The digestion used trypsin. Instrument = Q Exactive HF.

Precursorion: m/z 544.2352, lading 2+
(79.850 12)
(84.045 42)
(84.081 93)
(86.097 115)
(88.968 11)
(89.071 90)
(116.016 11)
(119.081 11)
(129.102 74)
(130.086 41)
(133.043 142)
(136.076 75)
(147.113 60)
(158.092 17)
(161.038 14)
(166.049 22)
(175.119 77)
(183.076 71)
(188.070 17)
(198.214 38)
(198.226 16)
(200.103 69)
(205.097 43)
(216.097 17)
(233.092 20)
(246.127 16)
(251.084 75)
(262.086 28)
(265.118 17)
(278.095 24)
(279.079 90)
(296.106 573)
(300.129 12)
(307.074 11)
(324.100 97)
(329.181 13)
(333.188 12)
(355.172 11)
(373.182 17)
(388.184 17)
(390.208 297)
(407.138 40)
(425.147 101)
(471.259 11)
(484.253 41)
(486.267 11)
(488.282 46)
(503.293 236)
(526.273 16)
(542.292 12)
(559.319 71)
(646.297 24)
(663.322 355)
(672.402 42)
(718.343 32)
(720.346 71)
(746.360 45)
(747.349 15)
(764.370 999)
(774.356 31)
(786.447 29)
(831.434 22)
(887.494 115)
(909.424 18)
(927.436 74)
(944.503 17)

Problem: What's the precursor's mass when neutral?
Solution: It comes to 1086.456 Da, via (m/z − 1.00728) × 2.

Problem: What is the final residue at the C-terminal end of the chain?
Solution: R, arginine.

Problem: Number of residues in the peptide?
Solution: The peptide has 9 residues.

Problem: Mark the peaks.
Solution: {"y1+ +R": 175.12, "y3+ +GT": 333.19, "y4+ +G": 390.21, "y5+ +I": 503.29, "y6+ +C[+57.0215]": 663.32, "y7+ +T": 764.37, "y8+ +Y": 927.44, "b2+ +C[+57.0215]Y": 324.10, "b3+ +T": 425.15, "y1-NH3+": 158.09, "y4-NH3+": 373.18, "y5-NH3+": 486.27, "y6-NH3+": 646.30, "y7-H2O+": 746.36, "y7-NH3+": 747.35, "y8-H2O+": 909.42, "b3-H2O+": 407.14, "a1+": 133.04, "a2+": 296.11, "internal GGT": 216.10, "internal TC[+57.0215]": 262.09, "internal YT": 265.12, "internal IGGT": 329.18, "imm L/I": 86.10, "imm Y": 136.08}

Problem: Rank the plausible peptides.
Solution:
1. C[+57.0215]YTC[+57.0215]IGGTR	0.99
Likely interfering peptide: AQTNLANNLK, 2+, precursor 543.80. Ions: y1+ 147.11, b2+ 200.10, y4+ 488.28, y5+ 559.32, y6+ 672.40, y7+ 786.45, y8+ 887.49